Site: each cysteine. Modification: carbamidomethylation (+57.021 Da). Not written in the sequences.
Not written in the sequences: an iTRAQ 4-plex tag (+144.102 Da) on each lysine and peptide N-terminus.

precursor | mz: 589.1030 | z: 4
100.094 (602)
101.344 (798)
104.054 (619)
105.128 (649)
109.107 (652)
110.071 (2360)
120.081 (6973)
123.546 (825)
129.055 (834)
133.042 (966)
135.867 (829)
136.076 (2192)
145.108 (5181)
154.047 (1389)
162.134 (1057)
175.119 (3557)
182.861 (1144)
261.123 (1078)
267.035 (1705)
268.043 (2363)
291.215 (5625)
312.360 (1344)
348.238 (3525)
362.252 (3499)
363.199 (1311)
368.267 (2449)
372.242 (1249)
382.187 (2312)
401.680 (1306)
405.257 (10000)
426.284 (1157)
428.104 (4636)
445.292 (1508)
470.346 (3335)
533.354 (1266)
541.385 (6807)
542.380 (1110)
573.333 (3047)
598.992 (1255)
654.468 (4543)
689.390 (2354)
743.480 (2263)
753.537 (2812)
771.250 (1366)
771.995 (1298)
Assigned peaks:
291.215,y1
348.238,y2
405.257,y3
470.346,b3
541.385,b4
654.468,b5
753.537,b6
261.123,int PY
382.187,int PFH
110.071,Imm-H
120.081,Imm-F
136.076,Imm-Y
145.108,cleaved tag
Peptide candidates:
* VILALVLPFHPYVENVGGK (90%)
Modified residues: only the fixed ones | Calculated monoisotopic mass: 2352.3813 Da | Matched intensity: 53% | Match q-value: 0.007 | Protein: Protein-L-histidine N-pros-methyltransferase (Mettl9, Q9EPL4) | Location: 236-254 | Measured neutral mass: 2352.383 Da | Order not shown by the fragments: V1-L3, L7-V16

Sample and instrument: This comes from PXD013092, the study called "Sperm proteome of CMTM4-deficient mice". Sample from Mus musculus. Digestion protease: trypsin. The spectra were recorded on Q Exactive.